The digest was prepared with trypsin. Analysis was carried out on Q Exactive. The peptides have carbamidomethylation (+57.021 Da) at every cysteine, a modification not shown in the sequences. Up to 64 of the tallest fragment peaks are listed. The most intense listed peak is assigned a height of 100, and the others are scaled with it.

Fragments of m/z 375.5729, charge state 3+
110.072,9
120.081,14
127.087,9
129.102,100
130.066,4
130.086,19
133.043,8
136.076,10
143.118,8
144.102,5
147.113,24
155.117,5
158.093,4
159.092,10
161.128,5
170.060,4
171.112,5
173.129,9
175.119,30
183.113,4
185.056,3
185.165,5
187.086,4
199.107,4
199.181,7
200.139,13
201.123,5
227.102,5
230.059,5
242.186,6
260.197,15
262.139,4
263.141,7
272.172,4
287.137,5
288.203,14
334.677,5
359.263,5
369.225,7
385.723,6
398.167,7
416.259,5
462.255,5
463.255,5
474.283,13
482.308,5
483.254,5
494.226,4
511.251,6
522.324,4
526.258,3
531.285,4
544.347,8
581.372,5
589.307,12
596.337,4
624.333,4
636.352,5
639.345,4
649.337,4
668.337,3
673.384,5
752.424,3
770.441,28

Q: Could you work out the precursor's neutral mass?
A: (m/z − 1.00728) × 3 = 1123.697 Da.

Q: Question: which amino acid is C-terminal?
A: Residue: lysine (K).

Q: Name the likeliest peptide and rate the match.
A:
- LLKPEGNLLK, probability 99%

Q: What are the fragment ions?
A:
mz,ion
129.10,y1-H2O
130.09,y1-NH3
147.11,y1
199.18,a2
242.19,y2-H2O
260.20,y2
385.72,y7++
398.17,int. PEGN
511.25,int. PEGNL
544.35,y5
581.37,b5
624.33,int. PEGNLL
673.38,y6
752.42,b7
770.44,y7

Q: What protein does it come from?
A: Ribosome biogenesis protein NOP53 (NCU05233, Q7S8H5), residues 403 to 412.

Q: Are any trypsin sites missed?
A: None present.